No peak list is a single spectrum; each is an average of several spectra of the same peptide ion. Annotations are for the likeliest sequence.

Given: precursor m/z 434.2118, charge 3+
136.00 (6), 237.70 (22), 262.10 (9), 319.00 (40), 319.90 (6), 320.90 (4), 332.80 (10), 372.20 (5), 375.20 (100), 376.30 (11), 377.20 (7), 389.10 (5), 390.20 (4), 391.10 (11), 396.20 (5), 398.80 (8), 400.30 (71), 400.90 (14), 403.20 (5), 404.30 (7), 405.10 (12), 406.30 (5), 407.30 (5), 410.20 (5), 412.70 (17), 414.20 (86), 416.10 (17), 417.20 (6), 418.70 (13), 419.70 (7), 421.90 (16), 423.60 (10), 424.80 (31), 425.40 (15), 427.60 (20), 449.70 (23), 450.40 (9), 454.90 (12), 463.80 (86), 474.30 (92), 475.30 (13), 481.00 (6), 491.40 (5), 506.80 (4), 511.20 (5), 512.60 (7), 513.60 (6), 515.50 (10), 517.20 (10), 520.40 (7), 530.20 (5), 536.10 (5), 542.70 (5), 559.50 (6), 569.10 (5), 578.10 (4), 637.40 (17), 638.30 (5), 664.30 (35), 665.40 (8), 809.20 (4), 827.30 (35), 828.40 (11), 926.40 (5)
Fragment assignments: 262.10 [y2+] | 375.20 [y3+] | 474.30 [y4+] | 237.70 [y4++] | 637.40 [y5+] | 319.00 [y5++] | 450.40 [y7++] | 517.20 [b4+] | 664.30 [b5+] | 332.80 [b5++] | 827.30 [b6+] | 414.20 [b6++] | 926.40 [b7+] | 463.80 [b7++] | 520.40 [b8++] | 405.10 [b6-H2O++] | 454.90 [b7-H2O++] | 376.30 [y3+ iso1] | 475.30 [y4+ iso1] | 638.30 [y5+ iso1] | 665.40 [b5+ iso1] | 828.40 [b6+ iso1]
Candidates, best first:
1) YHTDFYVIDK | 99%
Intensity explained: 60% | Protein match: Aspartate--tRNA ligase, cytoplasmic (dps1, O74407) | Taxon: Schizosaccharomyces pombe

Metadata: In terms of species, the sample is from Schizosaccharomyces pombe. Which fragmentation method? CID. MS2 resolution: low (0.5 m/z tolerance).